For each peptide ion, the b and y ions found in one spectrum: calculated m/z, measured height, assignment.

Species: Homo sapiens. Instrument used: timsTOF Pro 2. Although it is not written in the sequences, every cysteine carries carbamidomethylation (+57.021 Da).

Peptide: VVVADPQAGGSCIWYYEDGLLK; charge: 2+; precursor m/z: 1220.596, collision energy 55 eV
484.2766 | 9999 b5
545.3293 | 6786 y5
581.3293 | 8070 b6
674.3719 | 6855 y6
709.3879 | 9784 b7
780.4250 | 9643 b8
837.4352 | 9643 y7
837.4465 | 7211 b9
894.4680 | 3357 b10
1000.4986 | 9213 y8
1186.5779 | 2929 y9

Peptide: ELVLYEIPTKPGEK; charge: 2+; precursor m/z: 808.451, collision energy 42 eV
243.1339 | 4536 b2
333.1768 | 5663 y3
342.2024 | 4204 b3
430.2296 | 2517 y4
455.2864 | 3047 b4
558.3246 | 3144 y5
618.3497 | 3444 b5
659.3723 | 3940 y6
747.3923 | 3542 b6
756.4250 | 9999 y7
860.4764 | 2683 b7
869.5091 | 2351 y8
998.5517 | 3144 y9
1161.6150 | 4934 y10
1274.6991 | 2749 y11
1373.7675 | 2252 y12

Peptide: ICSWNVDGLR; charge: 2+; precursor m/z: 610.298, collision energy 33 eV
175.1190 | 1257 y1
274.1220 | 1946 b2
345.2245 | 1813 y3
361.1540 | 1976 b3
460.2514 | 3820 y4
547.2333 | 641 b4
559.3198 | 1774 y5
661.2762 | 711 b5
673.3628 | 6747 y6
760.3447 | 523 b6
859.4421 | 5400 y7
875.3716 | 547 b7
946.4741 | 9999 y8
1106.5048 | 1960 y9

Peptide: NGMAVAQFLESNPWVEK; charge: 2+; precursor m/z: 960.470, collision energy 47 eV
374.1493 | 9999 b4
375.2238 | 4338 y3
473.2177 | 5810 b5
544.2548 | 8676 b6
658.3559 | 6176 y5
672.3134 | 5146 b7
859.4308 | 7499 y7
932.4658 | 8310 b9
988.4734 | 8969 y8
1101.5575 | 3308 y9
1248.6259 | 2427 y10
1262.5834 | 4338 b12

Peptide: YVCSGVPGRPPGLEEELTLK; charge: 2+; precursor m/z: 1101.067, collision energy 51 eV
260.1969 | 8168 y2
361.2445 | 2157 y3
423.1697 | 9999 b3
567.2231 | 4314 b5
666.2916 | 7319 b6
820.3658 | 8300 b8
976.4669 | 5161 b9
1227.5939 | 1372 b12

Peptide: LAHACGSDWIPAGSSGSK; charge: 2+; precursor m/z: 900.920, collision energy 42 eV
378.1983 | 4570 y4
393.2245 | 5927 b4
522.2518 | 6713 y6
553.2551 | 7001 b5
690.3417 | 6855 y8
803.4258 | 9999 y9
812.3356 | 3571 b8
989.5051 | 2071 y10
998.4149 | 5497 b9
1104.5320 | 4929 y11
1111.4989 | 3642 b10
1191.5641 | 1714 y12
1248.5854 | 3286 y13